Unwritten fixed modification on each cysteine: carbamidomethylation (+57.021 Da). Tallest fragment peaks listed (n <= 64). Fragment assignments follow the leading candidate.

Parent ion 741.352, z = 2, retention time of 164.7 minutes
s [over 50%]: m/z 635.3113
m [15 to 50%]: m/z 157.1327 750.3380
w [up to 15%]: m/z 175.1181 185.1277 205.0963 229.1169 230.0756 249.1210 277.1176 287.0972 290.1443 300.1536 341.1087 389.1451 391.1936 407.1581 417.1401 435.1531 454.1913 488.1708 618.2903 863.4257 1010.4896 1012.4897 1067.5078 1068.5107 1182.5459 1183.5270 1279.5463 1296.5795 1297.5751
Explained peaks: 175.1181 y1+ +R | 290.1443 y2+ +D | 391.1936 y3+ +T | 635.3113 y5+ +PF | 750.3380 y6+ +D | 863.4257 y7+ +I | 1010.4896 y8+ +F | 1067.5078 y9+ +G | 1182.5459 y10+ +D | 1297.5751 y11+ +D | 185.1277 b2+ +AI | 300.1536 b3+ +D | 618.2903 y5-NH3+ | 1279.5463 y11-H2O+ | 454.1913 b5-H2O+ | 157.1327 a2+ | 205.0963 int. GF | 229.1169 int. ID | 249.1210 int. FT | 1068.5107 y9+ 13C
Putative IDs: {"AIDDGFIDPFTDR": "fairly high, 90%"}
Measured neutral mass: 1480.689 Da
Order not fixed by the main ion series: A1-I2, P9-F10

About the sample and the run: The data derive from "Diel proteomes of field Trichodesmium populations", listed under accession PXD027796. Recorded for this sample: organism: Trichodesmium; material: colonies of mixed morphology; setting: open ocean surface, subtropical Atlantic; extract: SDS protein extract, tryptic digest. Protein digestion was performed with trypsin. Which instrument? Q Exactive HF.